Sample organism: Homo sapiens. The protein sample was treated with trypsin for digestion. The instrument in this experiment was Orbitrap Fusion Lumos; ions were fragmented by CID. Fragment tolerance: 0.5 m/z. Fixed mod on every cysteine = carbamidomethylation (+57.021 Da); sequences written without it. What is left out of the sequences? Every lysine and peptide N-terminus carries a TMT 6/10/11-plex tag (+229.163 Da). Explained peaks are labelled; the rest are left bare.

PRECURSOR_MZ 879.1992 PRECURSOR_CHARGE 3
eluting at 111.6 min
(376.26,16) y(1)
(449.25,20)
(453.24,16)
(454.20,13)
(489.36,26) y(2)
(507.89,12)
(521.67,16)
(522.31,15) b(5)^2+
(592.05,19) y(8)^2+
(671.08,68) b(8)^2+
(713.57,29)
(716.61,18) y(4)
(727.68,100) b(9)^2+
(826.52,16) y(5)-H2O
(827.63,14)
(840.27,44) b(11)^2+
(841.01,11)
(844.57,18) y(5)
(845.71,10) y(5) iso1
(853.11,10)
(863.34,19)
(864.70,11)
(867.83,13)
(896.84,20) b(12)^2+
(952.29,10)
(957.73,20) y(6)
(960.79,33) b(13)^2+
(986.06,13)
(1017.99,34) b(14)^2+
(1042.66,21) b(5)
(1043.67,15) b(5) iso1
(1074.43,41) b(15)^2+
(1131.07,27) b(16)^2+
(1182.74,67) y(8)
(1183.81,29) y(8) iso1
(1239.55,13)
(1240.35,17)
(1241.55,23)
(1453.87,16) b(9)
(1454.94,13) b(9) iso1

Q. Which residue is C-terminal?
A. The residue is lysine (K).

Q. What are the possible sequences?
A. NNNKLPSNLPQLQNLIK
Match probability: 0.99
Alternative assignments: nothing close

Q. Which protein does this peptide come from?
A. Protein SDA1 homolog (SDAD1, Q9NVU7), residues 5 to 21.

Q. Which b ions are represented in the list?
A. b5, b8, b9, b11, b12, b13, b14, b15 and b16.

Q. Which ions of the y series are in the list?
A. y1, y2, y4, y5, y6 and y8.

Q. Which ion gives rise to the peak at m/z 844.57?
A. m/z 844.57 is y(5): the last 5 residues (QNLIK), charge 1+.